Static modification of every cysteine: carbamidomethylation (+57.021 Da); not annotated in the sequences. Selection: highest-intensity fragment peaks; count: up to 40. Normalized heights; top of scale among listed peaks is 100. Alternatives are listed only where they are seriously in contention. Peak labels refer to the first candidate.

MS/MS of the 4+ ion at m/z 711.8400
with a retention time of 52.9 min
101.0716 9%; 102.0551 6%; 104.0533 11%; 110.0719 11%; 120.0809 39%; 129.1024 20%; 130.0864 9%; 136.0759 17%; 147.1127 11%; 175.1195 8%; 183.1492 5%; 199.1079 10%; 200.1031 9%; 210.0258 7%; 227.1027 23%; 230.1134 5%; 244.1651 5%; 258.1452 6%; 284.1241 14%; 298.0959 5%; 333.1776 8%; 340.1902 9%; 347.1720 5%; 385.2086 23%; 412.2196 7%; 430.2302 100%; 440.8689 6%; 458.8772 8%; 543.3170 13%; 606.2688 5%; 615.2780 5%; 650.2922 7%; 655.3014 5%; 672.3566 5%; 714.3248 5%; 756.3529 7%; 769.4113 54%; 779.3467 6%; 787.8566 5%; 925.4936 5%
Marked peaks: 101.0716 = Q immonium; 102.0551 = E immonium; 104.0533 = M immonium; 110.0719 = H immonium; 120.0809 = F immonium; 129.1024 = y1-18; 130.0864 = y1-17; 147.1127 = y1; 199.1079 = b2; 200.1031 = internal AQ; 227.1027 = internal PE; 258.1452 = y2-18; 284.1241 = internal PGE; 298.0959 = internal HC; 333.1776 = y3; 347.1720 = internal AQF; 385.2086 = y7^2+; 412.2196 = y4-18; 430.2302 = y4; 543.3170 = y5; 606.2688 = b11-17^2+; 650.2922 = b12^2+; 655.3014 = internal PHCFL; 672.3566 = y6; 714.3248 = b13^2+; 756.3529 = b6; 769.4113 = y7; 779.3467 = b14-17^2+; 787.8566 = b14^2+; 925.4936 = y9
Possible identities: {"TPHCFLTDQGAAQFAAAMGVPEIPGEK via the M+1 peak": 0.80, "TPHCFLTDQGAAQ(deam)FAAAMGVPEIPGEK": 0.10}
Source protein: Isoaspartyl peptidase/L-asparaginase (ASRGL1, Q7L266)
Protein positions: 112-138
Taxon: Homo sapiens
Precursor neutral mass: 2843.331 Da (M+1 peak)

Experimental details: The material is from Homo sapiens. Enzymatic digestion was performed using trypsin. Fragmentation: HCD.